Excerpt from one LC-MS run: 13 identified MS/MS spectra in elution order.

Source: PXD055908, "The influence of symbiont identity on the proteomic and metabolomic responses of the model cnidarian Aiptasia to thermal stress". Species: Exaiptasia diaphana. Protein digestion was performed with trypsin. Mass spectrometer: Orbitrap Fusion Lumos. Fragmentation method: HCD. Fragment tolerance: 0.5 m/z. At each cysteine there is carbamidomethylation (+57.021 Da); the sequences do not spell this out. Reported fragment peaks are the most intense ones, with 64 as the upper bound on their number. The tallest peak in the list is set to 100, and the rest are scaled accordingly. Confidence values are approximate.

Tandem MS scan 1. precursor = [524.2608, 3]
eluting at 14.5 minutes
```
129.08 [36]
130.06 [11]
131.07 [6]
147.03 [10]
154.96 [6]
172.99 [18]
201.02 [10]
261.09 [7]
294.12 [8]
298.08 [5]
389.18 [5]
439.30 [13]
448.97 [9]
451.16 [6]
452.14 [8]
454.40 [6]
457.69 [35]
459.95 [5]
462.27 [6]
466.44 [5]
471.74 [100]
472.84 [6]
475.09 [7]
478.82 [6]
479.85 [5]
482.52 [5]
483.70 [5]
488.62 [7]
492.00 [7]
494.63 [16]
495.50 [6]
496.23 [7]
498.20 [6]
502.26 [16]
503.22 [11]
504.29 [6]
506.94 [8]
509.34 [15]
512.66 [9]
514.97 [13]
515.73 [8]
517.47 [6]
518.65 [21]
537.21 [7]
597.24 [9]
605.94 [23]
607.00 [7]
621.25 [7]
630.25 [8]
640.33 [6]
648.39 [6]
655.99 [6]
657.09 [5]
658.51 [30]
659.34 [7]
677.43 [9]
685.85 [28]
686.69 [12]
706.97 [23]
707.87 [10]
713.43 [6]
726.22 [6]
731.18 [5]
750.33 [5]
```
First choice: AECHVENTKLQNK - secure, 99%
Protein's organism: Exaiptasia diaphana
Residues whose order the peaks leave open: N7-T8
Ion assignments: 129.08: y1-H2O, 147.03: y1, 172.99: a2, 201.02: b2, 261.09: y2, 389.18: y3, 457.69: y11+++, 498.20: b4, 502.26: y4, 597.24: b5, 605.94: y10++, 630.25: y5, 685.85: y11++, 726.22: b6, 750.33: y12++

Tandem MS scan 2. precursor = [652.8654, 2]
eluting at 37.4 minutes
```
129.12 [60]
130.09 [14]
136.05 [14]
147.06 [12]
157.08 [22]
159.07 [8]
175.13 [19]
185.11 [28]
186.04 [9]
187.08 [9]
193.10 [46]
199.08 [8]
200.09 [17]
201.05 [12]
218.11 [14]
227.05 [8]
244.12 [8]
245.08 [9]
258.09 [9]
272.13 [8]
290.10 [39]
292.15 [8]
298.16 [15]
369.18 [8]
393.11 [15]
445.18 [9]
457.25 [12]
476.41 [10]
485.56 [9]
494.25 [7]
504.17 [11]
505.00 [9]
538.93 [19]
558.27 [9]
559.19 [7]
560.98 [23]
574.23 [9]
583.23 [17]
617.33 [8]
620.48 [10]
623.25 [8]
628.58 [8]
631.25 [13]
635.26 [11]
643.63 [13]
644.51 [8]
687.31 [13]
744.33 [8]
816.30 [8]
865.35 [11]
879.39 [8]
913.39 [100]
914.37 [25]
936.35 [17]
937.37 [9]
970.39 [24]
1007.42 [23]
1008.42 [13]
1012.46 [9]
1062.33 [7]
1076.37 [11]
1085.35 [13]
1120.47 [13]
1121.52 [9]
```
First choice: ALLAANKEFEAK - secure, 99%
Residues whose order the peaks leave open: N6-K7, F9-E10
Ion assignments: 129.12: y1-H2O, 147.06: y1, 157.08: a2, 185.11: b2, 200.09: y2-H2O, 218.11: y2, 298.16: b3, 369.18: b4, 494.25: y4, 504.17: y9++, 560.98: y10++, 617.33: y11++, 623.25: y5, 865.35: y7, 936.35: y8, 937.37: y8 isotope, 1007.42: y9, 1008.42: y9 isotope, 1120.47: y10, 1121.52: y10 isotope

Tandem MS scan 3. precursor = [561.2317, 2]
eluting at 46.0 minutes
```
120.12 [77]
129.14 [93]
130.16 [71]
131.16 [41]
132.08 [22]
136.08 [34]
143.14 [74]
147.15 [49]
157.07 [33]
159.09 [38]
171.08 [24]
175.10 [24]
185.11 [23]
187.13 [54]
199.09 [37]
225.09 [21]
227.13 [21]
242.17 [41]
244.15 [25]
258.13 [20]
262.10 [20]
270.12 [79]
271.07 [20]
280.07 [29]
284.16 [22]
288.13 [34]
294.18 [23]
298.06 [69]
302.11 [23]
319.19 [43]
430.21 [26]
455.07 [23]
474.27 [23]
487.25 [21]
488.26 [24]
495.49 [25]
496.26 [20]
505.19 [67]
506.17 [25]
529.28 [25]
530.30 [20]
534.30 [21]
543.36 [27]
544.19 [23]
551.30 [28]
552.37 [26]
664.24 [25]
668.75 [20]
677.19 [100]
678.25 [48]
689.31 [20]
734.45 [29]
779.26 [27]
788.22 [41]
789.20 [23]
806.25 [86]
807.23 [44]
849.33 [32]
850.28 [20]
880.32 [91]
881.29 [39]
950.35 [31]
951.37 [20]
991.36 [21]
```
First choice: EWEGDWGDK - secure, 99%
Residues whose order the peaks leave open: E1-W2, G4-D5
Ion assignments: 129.14: y1-H2O, 147.15: y1, 159.09: W immonium, 244.15: y2-H2O or y4-H2O++, 262.10: y2, 288.13: a2, 298.06: b2-H2O, 319.19: y3, 487.25: y4-H2O, 505.19: y4, 506.17: y4 isotope, 677.19: y6, 678.25: y6 isotope, 806.25: y7, 807.23: y7 isotope

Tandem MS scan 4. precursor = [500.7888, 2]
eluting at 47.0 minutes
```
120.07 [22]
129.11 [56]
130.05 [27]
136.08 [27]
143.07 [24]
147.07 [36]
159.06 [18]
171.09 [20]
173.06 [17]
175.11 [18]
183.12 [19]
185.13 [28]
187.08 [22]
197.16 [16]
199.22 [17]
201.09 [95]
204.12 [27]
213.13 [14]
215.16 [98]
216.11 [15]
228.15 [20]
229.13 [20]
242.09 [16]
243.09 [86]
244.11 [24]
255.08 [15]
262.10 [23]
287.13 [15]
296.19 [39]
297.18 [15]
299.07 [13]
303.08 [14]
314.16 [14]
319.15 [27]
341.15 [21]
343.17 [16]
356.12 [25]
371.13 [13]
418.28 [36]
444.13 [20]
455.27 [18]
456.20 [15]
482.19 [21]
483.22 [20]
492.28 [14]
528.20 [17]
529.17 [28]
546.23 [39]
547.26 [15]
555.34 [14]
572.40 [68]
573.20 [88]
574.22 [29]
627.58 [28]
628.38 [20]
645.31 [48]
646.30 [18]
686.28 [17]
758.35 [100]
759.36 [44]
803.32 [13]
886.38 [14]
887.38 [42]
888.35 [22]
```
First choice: LELVQVDGK - secure, 99%
Protein's organism: Exaiptasia diaphana
Residues whose order the peaks leave open: none
Ion assignments: 129.11: y1-H2O, 147.07: y1, 187.08: y2-NH3, 204.12: y2, 215.16: a2, 243.09: b2, 319.15: y3, 356.12: b3, 418.28: y4, 455.27: b4, 528.20: y5-H2O, 529.17: y5-NH3, 546.23: y5, 547.26: y5 isotope, 555.34: a5, 645.31: y6, 646.30: y6 isotope, 758.35: y7, 759.36: y7 isotope, 887.38: y8, 888.35: y8 isotope

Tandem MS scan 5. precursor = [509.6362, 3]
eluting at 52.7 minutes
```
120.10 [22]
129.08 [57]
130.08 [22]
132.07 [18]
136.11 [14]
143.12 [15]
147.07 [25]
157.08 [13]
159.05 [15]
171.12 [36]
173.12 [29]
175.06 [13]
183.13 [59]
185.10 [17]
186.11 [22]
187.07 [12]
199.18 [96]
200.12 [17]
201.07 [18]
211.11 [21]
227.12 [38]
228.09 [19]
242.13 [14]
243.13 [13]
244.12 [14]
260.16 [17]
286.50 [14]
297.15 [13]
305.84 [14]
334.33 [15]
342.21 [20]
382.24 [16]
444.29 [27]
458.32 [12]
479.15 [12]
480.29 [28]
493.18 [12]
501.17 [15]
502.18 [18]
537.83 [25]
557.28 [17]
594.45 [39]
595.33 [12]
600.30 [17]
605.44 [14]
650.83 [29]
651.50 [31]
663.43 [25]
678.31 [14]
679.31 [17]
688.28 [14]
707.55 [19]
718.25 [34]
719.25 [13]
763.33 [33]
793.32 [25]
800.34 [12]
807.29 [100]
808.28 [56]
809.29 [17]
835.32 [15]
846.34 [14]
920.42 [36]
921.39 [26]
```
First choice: LLILDLKGNSNQAK - secure, 99%
Protein's organism: Exaiptasia diaphana
Residues whose order the peaks leave open: G8-A13
Ion assignments: 129.08: y1-H2O, 147.07: y1, 199.18: a2, 201.07: y2-NH3, 227.12: b2, 480.29: y9++, 537.83: y10++, 594.45: y11++, 650.83: y12++, 663.43: b6-H2O, 707.55: y13++, 718.25: y7, 719.25: y7 isotope, 846.34: y8

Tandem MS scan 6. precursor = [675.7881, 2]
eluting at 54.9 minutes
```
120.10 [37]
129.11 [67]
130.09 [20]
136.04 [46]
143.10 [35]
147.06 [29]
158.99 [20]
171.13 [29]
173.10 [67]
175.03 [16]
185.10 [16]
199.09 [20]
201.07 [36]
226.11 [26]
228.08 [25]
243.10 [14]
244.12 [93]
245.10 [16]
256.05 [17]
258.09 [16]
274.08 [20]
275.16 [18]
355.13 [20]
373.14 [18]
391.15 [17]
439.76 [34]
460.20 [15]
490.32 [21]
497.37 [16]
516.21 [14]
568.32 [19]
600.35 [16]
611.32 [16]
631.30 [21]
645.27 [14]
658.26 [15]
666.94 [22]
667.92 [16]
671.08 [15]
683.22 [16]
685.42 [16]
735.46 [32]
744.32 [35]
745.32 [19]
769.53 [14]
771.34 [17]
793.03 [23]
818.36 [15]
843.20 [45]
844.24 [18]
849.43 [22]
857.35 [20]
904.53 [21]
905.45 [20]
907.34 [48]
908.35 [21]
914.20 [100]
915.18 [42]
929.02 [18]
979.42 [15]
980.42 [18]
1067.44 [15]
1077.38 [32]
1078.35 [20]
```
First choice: DGTYACFYEPK - secure, 99%
Protein's organism: Exaiptasia diaphana
Residues whose order the peaks leave open: D1-G2, F7-Y8
Ion assignments: 120.10: F immonium, 129.11: y1-H2O, 136.04: Y immonium, 147.06: y1, 173.10: b2, 226.11: y2-H2O, 244.12: y2, 256.05: b3-H2O, 274.08: b3, 355.13: y3-H2O, 373.14: y3, 666.94: precursor-H2O++, 683.22: y5, 843.20: y6, 844.24: y6 isotope, 914.20: y7, 915.18: y7 isotope, 1077.38: y8, 1078.35: y8 isotope

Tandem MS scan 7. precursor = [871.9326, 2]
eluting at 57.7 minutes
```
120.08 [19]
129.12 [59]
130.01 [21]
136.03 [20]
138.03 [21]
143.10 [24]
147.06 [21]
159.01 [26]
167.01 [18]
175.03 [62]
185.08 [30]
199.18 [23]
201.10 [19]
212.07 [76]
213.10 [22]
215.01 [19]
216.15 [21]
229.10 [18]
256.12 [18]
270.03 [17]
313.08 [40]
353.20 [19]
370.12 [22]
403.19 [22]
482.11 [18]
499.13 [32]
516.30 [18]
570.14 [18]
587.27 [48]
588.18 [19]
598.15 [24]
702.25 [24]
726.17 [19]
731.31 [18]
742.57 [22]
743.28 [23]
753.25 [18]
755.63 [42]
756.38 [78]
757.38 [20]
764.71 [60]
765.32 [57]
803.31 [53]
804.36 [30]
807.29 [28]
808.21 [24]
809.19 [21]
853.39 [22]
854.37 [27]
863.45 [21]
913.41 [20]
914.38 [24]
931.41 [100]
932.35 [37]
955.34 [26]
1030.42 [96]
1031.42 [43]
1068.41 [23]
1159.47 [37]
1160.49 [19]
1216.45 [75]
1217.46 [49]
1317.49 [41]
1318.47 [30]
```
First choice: VDPNTGEVQTDALLDR - secure, 99%
Protein's organism: Exaiptasia diaphana
Residues whose order the peaks leave open: V1-D2, P3-N4, L14-D15
Ion assignments: 175.03: y1, 215.01: b2, 403.19: y3, 499.13: a5 or y4-NH3, 516.30: y4, 570.14: y5-NH3, 587.27: y5, 588.18: y5 isotope, 702.25: y6, 764.71: y14++, 803.31: y7, 804.36: y7 isotope, 913.41: y8-H2O, 914.38: y8-NH3, 931.41: y8, 932.35: y8 isotope, 1030.42: y9, 1031.42: y9 isotope, 1159.47: y10, 1160.49: y10 isotope, 1216.45: y11, 1217.46: y11 isotope, 1317.49: y12, 1318.47: y12 isotope

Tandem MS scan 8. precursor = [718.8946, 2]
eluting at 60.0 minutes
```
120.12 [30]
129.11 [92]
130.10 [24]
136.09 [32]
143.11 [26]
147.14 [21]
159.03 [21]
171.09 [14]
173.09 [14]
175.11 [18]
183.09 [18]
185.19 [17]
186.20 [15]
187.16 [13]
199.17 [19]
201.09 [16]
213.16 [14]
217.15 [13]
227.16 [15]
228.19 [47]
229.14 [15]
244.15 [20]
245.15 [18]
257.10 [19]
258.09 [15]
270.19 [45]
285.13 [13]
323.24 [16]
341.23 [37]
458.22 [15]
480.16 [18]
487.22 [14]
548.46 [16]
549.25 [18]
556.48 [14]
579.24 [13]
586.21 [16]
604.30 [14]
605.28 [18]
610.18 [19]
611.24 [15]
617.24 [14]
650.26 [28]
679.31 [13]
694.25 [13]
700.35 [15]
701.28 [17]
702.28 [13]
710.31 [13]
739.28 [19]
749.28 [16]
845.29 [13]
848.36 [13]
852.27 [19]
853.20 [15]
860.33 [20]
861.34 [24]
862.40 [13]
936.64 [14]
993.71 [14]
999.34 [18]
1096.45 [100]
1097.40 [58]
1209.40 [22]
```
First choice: VKLPFIEYQGDK - secure, 99%
Protein's organism: Exaiptasia diaphana
Residues whose order the peaks leave open: V1-K2, Y8-D11
Ion assignments: 120.12: F immonium, 129.11: y1-H2O, 136.09: Y immonium, 147.14: y1, 228.19: b2, 244.15: y2-H2O, 323.24: b3-H2O, 341.23: b3, 605.28: y10++, 610.18: y5, 739.28: y6, 852.27: y7, 999.34: y8, 1096.45: y9, 1097.40: y9 isotope, 1209.40: y10

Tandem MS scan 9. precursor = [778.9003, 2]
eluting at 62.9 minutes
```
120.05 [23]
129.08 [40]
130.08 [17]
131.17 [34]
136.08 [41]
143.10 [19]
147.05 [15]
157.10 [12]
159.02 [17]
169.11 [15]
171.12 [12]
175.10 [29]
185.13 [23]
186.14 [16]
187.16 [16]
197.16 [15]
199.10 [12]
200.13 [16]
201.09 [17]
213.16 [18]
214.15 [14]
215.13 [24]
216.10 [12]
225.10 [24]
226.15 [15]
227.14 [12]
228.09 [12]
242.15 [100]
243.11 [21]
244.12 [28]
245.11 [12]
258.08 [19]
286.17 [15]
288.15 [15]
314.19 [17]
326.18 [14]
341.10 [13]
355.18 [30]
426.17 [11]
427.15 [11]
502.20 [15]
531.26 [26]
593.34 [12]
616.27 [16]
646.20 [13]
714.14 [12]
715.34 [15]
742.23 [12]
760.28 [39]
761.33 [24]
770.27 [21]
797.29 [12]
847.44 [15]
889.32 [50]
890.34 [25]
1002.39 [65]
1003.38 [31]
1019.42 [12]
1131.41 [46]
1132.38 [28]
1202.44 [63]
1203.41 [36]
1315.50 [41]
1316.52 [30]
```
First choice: LQLAELENDNEIR - secure, 99%
Residues whose order the peaks leave open: L1-Q2, N10-E11
Ion assignments: 157.10: y1-H2O, 175.10: y1, 225.10: b2-NH3, 242.15: b2, 288.15: y2, 355.18: b3, 426.17: b4, 531.26: y4, 646.20: y5, 742.23: y6-H2O, 760.28: y6, 761.33: y6 isotope, 797.29: b7, 889.32: y7, 890.34: y7 isotope, 1002.39: y8, 1003.38: y8 isotope, 1131.41: y9, 1132.38: y9 isotope, 1202.44: y10, 1203.41: y10 isotope, 1315.50: y11, 1316.52: y11 isotope

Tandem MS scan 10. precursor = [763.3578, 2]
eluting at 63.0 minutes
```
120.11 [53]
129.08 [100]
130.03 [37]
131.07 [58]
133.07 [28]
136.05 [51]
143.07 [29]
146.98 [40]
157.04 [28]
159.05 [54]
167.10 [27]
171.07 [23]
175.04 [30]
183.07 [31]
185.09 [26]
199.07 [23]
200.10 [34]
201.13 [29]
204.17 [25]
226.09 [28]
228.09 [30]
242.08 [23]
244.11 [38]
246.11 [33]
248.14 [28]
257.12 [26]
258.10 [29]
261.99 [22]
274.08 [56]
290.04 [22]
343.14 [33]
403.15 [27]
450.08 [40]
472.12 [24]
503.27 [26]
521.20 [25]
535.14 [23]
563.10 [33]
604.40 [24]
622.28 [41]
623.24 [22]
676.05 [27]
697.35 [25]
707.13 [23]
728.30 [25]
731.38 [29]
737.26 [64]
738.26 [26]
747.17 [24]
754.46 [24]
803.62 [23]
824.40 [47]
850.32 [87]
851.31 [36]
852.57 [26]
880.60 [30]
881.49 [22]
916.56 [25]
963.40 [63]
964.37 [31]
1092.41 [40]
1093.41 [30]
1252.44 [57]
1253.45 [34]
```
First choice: ICCELLDTCLTK - secure, 99%
Protein's organism: Exaiptasia diaphana
Residues whose order the peaks leave open: I1-C2, C9-L10
Ion assignments: 129.08: y1-H2O, 146.98: y1, 246.11: a2, 248.14: y2, 274.08: b2, 521.20: y4, 535.14: a4, 563.10: b4, 622.28: y5, 623.24: y5 isotope, 676.05: b5, 737.26: y6, 738.26: y6 isotope, 754.46: precursor-H2O++, 850.32: y7, 851.31: y7 isotope, 963.40: y8, 964.37: y8 isotope, 1092.41: y9, 1093.41: y9 isotope, 1252.44: y10, 1253.45: y10 isotope

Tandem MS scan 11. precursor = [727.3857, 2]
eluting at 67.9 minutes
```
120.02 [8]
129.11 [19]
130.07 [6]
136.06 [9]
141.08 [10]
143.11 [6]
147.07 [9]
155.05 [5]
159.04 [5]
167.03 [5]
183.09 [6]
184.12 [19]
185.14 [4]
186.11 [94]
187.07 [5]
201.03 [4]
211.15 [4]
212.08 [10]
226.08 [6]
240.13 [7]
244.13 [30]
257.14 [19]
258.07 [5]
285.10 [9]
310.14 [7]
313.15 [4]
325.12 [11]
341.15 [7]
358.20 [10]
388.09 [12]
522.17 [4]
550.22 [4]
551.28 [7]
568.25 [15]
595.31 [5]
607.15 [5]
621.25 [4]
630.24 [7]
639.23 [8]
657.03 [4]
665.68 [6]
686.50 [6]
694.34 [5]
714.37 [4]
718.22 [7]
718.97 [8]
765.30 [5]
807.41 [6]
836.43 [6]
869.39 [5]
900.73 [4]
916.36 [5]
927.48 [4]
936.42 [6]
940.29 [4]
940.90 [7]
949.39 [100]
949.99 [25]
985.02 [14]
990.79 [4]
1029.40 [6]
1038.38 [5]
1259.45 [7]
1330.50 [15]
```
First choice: QEM[Oxidation]LEIVTAIYK - probable, 90%
Protein's organism: Exaiptasia diaphana
Residues whose order the peaks leave open: Q1-L4, T8-I10
Ion assignments: 129.11: y1-H2O, 136.06: Y immonium, 147.07: y1, 240.13: b2-H2O, 310.14: y2, 388.09: b3-NH3, 595.31: y5, 630.24: b5-NH3, 694.34: y6, 807.41: y7, 936.42: y8

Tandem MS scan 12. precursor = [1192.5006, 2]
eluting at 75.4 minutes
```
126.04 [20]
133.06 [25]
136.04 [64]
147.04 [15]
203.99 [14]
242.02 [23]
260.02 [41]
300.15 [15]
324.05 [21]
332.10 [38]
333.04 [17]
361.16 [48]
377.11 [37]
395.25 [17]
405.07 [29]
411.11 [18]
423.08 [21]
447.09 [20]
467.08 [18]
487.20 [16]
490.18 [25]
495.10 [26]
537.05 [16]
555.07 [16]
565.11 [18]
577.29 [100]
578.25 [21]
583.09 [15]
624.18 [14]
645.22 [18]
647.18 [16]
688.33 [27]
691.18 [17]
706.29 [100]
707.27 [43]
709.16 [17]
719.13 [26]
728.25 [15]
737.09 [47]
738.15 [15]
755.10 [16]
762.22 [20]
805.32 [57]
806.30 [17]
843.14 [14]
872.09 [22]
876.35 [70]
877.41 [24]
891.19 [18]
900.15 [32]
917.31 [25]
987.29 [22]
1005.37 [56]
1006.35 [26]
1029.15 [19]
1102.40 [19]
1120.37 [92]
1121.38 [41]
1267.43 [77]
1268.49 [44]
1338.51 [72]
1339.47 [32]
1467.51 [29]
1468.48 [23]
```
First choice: GDSYCGNYEAFDEAVESETLK - secure, 99%
Protein's organism: Exaiptasia diaphana
Residues whose order the peaks leave open: G1-Y4, G6-Y8, T19-L20
Ion assignments: 136.04: Y immonium, 147.04: y1, 242.02: y2-H2O or b3-H2O, 260.02: b3 or y2, 361.16: y3, 405.07: b4-H2O, 423.08: b4, 490.18: y4, 555.07: a5, 565.11: b5-H2O, 577.29: y5, 578.25: y5 isotope, 583.09: b5, 688.33: y6-H2O, 706.29: y6, 707.27: y6 isotope, 737.09: b7-NH3, 738.15: b7-NH3 isotope, 805.32: y7, 806.30: y7 isotope, 876.35: y8, 877.41: y8 isotope, 900.15: b8-NH3, 917.31: b8, 987.29: y9-H2O, 1005.37: y9, 1006.35: y9 isotope, 1029.15: b9-NH3, 1102.40: y10-H2O, 1120.37: y10, 1121.38: y10 isotope, 1267.43: y11, 1268.49: y11 isotope, 1338.51: y12, 1339.47: y12 isotope, 1467.51: y13, 1468.48: y13 isotope

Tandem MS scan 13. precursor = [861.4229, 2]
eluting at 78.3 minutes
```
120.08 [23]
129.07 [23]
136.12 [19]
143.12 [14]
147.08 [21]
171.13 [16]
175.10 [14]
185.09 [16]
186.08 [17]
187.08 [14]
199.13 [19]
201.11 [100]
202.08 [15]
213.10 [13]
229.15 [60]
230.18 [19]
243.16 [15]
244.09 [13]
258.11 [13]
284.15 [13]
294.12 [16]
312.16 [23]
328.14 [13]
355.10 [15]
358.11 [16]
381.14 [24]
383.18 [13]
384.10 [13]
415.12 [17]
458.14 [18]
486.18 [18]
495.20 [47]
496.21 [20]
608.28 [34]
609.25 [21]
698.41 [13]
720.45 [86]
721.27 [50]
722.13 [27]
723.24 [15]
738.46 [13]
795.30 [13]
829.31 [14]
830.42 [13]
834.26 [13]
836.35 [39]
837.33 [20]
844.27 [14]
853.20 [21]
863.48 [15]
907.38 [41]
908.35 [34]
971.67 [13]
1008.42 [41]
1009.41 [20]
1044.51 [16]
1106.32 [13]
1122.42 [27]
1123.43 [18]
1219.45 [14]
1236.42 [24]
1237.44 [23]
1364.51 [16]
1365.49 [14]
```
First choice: DLEGANNTADLLNSFK - secure, 99%
Protein's organism: Exaiptasia diaphana
Residues whose order the peaks leave open: D1-L2, D10-L11
Ion assignments: 120.08: F immonium, 129.07: y1-H2O, 147.08: y1, 201.11: a2, 229.15: b2, 294.12: y2, 358.11: b3, 381.14: y3, 415.12: b4, 458.14: a5, 486.18: b5, 495.20: y4, 496.21: y4 isotope, 608.28: y5, 836.35: y7, 837.33: y7 isotope, 907.38: y8, 1008.42: y9, 1009.41: y9 isotope, 1122.42: y10, 1123.43: y10 isotope, 1219.45: y11-NH3, 1236.42: y11, 1237.44: y11 isotope, 1364.51: y13, 1365.49: y13 isotope